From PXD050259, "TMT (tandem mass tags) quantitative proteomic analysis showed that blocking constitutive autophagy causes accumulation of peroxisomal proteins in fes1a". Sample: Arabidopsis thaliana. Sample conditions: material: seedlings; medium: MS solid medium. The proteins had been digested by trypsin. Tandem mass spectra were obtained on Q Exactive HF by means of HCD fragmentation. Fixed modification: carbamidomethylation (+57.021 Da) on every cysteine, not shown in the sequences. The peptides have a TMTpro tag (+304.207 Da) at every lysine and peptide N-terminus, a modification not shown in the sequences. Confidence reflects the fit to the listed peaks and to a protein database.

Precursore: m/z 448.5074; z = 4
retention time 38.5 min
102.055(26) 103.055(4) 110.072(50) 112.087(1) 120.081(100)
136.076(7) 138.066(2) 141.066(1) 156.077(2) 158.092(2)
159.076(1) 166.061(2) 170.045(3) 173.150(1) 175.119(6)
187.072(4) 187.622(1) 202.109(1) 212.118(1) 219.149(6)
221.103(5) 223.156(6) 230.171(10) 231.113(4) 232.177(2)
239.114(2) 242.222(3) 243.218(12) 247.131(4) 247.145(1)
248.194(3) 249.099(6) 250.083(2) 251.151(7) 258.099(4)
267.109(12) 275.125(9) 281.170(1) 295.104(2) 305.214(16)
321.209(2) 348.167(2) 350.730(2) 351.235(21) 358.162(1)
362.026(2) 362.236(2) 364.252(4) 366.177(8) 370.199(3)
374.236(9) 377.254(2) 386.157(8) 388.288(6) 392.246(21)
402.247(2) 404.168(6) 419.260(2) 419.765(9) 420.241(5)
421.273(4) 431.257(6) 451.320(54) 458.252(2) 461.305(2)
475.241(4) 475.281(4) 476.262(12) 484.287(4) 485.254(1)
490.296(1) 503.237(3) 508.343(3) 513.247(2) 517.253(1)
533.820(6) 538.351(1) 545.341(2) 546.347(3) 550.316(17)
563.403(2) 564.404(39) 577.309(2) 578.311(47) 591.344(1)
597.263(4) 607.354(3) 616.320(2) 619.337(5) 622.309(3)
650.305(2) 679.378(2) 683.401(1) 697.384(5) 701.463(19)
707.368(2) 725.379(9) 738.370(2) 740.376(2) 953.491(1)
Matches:
* SGEFVEHHLK (prob. 99%)
Modifications: only the fixed ones; Elemental formula: C69[13C]14H129N17[15N]4O22; Calculated mass: 1789.9972 Da; Precursor error: +1.8 ppm; Intensity explained: 76%; Bonds covered: 8 of 9; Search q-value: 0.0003; Order taken from the database: G2-E3
Fragment annotation:
  102.055 E immonium
  110.072 H immonium
  120.081 F immonium
  159.076 internal-GE-CO
  187.072 internal-GE
  219.149 internal-FV-CO
  223.156 internal-HL-CO
  239.114 internal-EH-CO
  247.131 internal-HH-CO
  247.145 internal-FV
  249.099 internal-EH-H2O
  251.151 internal-HL
  267.109 internal-EH
  275.125 internal-HH
  305.214 intact tag
  348.167 internal-VEH-H2O
  351.235 y(3)++
  364.252 a(1)+
  366.177 internal-VEH
  386.157 internal-EHH-H2O
  392.246 b(1)+
  404.168 internal-EHH
  419.765 y(4)++
  421.273 a(2)+
  431.257 b(2)-H2O+
  451.320 y(1)+
  475.281 y(5)-H2O++
  484.287 y(5)++
  503.237 internal-VEHH
  513.247 internal-FVEH
  517.253 internal-EHHL
  533.820 y(6)++
  550.316 a(3)+
  564.404 y(2)+
  578.311 b(3)+
  607.354 y(7)++
  697.384 a(4)+
  701.463 y(3)+
  707.368 b(4)-H2O+
  725.379 b(4)+
  953.491 b(6)+